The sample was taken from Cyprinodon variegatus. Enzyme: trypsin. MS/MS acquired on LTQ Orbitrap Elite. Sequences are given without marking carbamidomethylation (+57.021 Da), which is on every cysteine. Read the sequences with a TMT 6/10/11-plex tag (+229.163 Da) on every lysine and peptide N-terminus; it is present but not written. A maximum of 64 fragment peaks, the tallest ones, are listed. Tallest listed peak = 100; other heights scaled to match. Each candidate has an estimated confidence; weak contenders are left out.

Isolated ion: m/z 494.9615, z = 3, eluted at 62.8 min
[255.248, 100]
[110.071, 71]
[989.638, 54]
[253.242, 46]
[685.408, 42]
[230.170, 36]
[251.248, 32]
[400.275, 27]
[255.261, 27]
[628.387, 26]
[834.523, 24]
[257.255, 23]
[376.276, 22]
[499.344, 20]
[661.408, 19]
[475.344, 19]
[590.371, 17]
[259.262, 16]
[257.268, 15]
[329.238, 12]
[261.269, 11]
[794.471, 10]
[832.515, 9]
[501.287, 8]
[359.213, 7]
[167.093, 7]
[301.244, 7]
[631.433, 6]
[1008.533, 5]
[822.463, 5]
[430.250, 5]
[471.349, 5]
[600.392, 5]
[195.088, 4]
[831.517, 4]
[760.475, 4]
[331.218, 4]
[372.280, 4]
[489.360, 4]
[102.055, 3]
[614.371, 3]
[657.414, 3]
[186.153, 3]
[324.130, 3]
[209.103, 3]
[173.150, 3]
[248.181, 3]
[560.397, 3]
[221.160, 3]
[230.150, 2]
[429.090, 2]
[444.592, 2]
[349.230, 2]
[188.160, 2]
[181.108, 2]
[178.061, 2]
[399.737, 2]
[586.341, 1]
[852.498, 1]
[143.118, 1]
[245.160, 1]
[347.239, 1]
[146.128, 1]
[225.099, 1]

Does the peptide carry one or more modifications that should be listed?
Negative.

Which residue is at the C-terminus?
It is lysine (K).

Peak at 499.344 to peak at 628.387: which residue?
The interval measures 129.043 and matches glutamate (E), residue mass 129.043.

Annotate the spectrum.
y1+ +K (376.276), y2+ +V (475.344), y3+ +D (590.371), y4+ +A (661.408), y5++ +H (399.737), b1+ +V (329.238), b2+ +A (400.275), b3+ +V (499.344), b4+ +E (628.387), b5+ +G (685.408), b6+ +H (822.463), b8+ +AD (1008.533), a1+ (301.244), a2+ (372.280), a3+ (471.349), a4+ (600.392), a5+ (657.414), a6+ (794.471), internal-EGH (324.130), imm. E (102.055), imm. H (110.071), tag ion (230.170)

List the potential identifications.
1) VAVEGHADVK (0.99)

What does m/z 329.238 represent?
Assignment for m/z 329.238: b1+, i.e. the first residue (V), charge 1+.